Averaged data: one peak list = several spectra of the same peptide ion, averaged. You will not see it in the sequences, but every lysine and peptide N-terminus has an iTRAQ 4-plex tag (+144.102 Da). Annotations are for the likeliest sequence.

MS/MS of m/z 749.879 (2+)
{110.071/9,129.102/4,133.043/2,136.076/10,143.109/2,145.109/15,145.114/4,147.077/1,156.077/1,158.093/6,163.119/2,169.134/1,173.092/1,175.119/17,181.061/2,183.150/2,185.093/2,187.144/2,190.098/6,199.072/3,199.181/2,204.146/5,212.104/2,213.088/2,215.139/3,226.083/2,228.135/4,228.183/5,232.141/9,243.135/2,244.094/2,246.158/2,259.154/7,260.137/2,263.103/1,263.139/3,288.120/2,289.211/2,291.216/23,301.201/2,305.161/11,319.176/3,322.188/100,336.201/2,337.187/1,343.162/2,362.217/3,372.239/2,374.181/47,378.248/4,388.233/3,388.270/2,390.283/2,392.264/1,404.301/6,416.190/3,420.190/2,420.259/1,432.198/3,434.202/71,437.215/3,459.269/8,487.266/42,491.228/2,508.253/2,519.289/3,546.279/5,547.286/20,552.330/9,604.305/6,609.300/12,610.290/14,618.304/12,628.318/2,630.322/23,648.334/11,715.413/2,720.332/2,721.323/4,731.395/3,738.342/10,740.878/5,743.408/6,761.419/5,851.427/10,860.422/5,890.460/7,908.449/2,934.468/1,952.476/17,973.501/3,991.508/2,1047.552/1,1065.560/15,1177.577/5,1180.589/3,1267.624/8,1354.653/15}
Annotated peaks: 175.12 -> y1 +R, 322.19 -> y2 +F, 437.22 -> y3 +D, 508.25 -> y4 +A, 609.30 -> y5 +T, 738.34 -> y6 +E, 851.43 -> y7 +I, 952.48 -> y8 +T, 1065.56 -> y9 +L, 1180.59 -> y10 +D, 1267.62 -> y11 +S, 232.14 -> b1 +S, 319.18 -> b2 +S, 434.20 -> b3 +D, 547.29 -> b4 +L, 648.33 -> b5 +T, 761.42 -> b6 +I, 890.46 -> b7 +E, 991.51 -> b8 +T, 1177.58 -> b10 +AD, 158.09 -> y1-NH3, 305.16 -> y2-NH3, 420.19 -> y3-NH3, 491.23 -> y4-NH3, 720.33 -> y6-H2O, 721.32 -> y6-NH3, 934.47 -> y8-H2O, 1047.55 -> y9-H2O, 416.19 -> b3-H2O, 630.32 -> b5-H2O, 743.41 -> b6-H2O, 973.50 -> b8-H2O, 204.15 -> a1, 519.29 -> a4, 740.88 -> precursor-H2O++, 173.09 -> int TA, 187.14 -> int LT-CO, 215.14 -> int LT, 243.14 -> int IE, 263.10 -> int DF, 288.12 -> int TAD, 145.11 -> intact tag
Call: SSDLTIETADFR
P(correct): 99%
PTMs: only the fixed ones; Chemical formula: C61[13C]3H103N16[15N]O24; Intensity explained: 58%; Bonds covered: 11 of 11; Stretches of unproven order: none

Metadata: Species of origin: Plasmodium falciparum. MS2 fragmentation method: HCD.